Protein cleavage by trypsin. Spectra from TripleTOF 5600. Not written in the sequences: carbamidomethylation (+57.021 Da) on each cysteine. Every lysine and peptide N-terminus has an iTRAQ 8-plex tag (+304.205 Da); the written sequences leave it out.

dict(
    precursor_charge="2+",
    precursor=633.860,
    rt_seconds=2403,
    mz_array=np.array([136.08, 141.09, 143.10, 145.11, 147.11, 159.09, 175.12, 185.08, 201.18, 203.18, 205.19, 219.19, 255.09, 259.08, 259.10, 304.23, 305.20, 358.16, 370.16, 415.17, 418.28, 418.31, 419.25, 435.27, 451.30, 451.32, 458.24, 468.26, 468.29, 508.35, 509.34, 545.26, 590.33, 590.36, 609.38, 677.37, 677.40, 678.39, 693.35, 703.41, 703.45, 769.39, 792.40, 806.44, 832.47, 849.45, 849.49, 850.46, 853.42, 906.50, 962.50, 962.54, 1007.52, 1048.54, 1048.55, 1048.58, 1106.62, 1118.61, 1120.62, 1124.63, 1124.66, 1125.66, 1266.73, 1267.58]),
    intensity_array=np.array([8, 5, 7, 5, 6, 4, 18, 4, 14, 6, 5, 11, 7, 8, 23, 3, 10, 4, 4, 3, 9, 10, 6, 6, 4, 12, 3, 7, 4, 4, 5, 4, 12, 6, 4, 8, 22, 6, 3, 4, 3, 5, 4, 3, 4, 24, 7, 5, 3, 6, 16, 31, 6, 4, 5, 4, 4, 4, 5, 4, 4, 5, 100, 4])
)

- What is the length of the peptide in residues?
  It has 8 residues.

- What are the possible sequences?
  IGDLELFR [fairly confident]

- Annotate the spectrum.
  175.12 (y1), 435.27 (y3), 677.40 (y5), 849.45 (y7), 590.33 (b3), 832.47 (b5), 1266.73 (precursor)

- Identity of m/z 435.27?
  At m/z 435.27: y3, corresponding to the last 3 residues (LFR), charge 1+.

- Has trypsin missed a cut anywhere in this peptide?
  No.